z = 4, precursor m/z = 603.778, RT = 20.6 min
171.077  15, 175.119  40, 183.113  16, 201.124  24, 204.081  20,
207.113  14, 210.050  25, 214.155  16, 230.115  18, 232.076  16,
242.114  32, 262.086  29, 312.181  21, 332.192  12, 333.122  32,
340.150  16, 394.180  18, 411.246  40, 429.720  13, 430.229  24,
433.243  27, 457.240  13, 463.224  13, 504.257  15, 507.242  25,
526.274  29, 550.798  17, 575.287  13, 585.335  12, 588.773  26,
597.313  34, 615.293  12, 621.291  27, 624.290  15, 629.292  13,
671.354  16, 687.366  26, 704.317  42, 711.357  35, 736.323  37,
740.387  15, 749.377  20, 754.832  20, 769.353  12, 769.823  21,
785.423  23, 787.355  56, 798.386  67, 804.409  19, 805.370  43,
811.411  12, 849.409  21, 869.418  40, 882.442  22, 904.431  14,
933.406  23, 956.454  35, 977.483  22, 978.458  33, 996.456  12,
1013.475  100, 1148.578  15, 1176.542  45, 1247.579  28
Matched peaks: 175.12 = y1+ +R; 312.18 = y2+ +H; 411.25 = y3+ +V; 526.27 = y4+ +D; 597.31 = y5+ +A; 711.36 = y6+ +N; 798.39 = y7+ +S; 869.42 = y8+ +A; 956.45 = y9+ +S; 1013.48 = y10+ +G; 507.24 = y10++; 1176.54 = y11+ +Y; 588.77 = y11++; 1247.58 = y12+ +A; 624.29 = y12++; 754.83 = y14++ +TC[Carbamidomethyl]; 704.32 = b7+; 805.37 = b8+ +T; 904.43 = b9+ +V; 996.46 = y10-NH3+; 615.29 = y12-H2O++; 787.36 = b8-H2O+; 394.18 = b8-H2O++; 183.11 = internal TV-H2O; 201.12 = internal TV; 204.08 = internal C[Carbamidomethyl]A-CO; 230.12 = internal QT; 232.08 = internal C[Carbamidomethyl]A; 262.09 = internal TC[Carbamidomethyl]; 333.12 = internal TC[Carbamidomethyl]A; 430.23 = internal QTVT
Leading candidate: ASSKDSQTVTC[Carbamidomethyl]AYGSASNADVHR
Confidence in the match: confident, 99%
Explained intensity: 61%
Cleavages seen: 15 of 22
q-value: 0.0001
Protein: SAG-related sequence SRS51 (TGGT1_308840, S7W107)
Location: 204-226
Species: Toxoplasma gondii
Observed mass: 2411.083 Da

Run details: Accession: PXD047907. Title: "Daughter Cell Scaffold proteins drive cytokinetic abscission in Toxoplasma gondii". The biological material was derived from Toxoplasma gondii GT1. Sample conditions: material: tachyzoites. Digest: trypsin. The spectra were recorded on Q Exactive.